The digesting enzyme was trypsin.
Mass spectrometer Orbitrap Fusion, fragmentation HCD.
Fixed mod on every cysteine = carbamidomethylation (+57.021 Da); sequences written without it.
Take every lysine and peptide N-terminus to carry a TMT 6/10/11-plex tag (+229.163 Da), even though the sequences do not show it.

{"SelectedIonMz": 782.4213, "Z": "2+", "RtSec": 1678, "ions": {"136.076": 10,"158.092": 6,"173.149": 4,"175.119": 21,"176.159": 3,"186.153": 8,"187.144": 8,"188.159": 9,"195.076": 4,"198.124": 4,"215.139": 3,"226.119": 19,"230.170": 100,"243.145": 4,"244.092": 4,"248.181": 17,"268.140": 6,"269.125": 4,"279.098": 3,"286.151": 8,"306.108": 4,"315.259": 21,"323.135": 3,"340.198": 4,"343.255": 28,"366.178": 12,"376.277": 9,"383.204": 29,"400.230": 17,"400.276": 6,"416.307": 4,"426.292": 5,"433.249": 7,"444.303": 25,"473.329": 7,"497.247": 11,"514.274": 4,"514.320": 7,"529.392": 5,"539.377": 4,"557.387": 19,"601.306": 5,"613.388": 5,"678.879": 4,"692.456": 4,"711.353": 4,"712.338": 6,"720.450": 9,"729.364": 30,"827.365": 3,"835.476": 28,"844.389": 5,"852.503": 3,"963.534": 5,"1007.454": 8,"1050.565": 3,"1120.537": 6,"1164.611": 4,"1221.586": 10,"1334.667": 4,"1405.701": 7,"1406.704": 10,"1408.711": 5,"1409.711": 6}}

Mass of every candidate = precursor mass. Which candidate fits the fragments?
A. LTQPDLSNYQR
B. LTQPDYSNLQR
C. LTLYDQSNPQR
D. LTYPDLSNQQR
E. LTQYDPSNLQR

Answer: C
Count the b and y ions that match: 5 for A, 5 for B, 17 for C, 5 for D and 5 for E.

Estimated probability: 99%
Peak labels: imm Y (136.076); y1-NH3 (158.092); y1 (175.119); internal TL-CO (187.144); internal PQ-CO (198.124); internal TL (215.139); internal PQ (226.119); cleaved tag (230.170); internal DQ (244.092); internal YD (279.098); y2-NH3 (286.151); a1 (315.259); b1 (343.255); y3-NH3 (383.204); y3 (400.230); a2 (416.307); b2-H2O (426.292); b2 (444.303); y4-NH3 (497.247); y4 (514.274); a3 (529.392); b3-H2O (539.377); b3 (557.387); y5 (601.306); a4 (692.456); y6-H2O (711.353); y6-NH3 (712.338); b4 (720.450); y6 (729.364); y7-NH3 (827.365); b5 (835.476); y7 (844.389); b6 (963.534); y8 (1007.454); b7 (1050.565); y9 (1120.537); b8 (1164.611); y10 (1221.586)